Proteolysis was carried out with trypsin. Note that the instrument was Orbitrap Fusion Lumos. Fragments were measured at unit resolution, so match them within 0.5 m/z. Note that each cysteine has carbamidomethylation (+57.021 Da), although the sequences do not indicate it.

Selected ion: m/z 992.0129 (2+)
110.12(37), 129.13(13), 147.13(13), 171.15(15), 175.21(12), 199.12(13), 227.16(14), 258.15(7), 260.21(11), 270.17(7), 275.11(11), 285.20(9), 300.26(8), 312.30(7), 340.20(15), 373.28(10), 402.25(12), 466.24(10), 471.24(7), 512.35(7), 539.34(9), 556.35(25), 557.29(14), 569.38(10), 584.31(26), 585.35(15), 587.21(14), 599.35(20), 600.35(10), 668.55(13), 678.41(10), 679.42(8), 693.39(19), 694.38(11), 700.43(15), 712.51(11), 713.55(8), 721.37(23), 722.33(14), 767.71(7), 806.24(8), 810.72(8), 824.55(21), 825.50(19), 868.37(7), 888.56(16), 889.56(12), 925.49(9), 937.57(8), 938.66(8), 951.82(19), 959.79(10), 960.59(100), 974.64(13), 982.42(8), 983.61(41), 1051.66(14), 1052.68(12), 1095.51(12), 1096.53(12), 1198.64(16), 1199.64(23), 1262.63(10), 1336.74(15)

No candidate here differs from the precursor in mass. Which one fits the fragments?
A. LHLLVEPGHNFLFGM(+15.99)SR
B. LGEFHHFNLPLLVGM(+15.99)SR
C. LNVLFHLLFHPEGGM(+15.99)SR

Option: B; peptide: LGEFHHFNLPLLVGM(+15.99)SR.

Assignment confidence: 99%
Assignments:
  175.21 y_1
  466.24 y_4
  678.41 y_6
  888.56 y_8
  1262.63 y_11
  700.43 y_12^2
  171.15 b_2
  300.26 b_3
  584.31 b_5
  721.37 b_6
  868.37 b_7
  982.42 b_8
  1095.51 b_9
  556.35 a_5
  693.39 a_6
  110.12 imm H
  722.33 b_6 iso1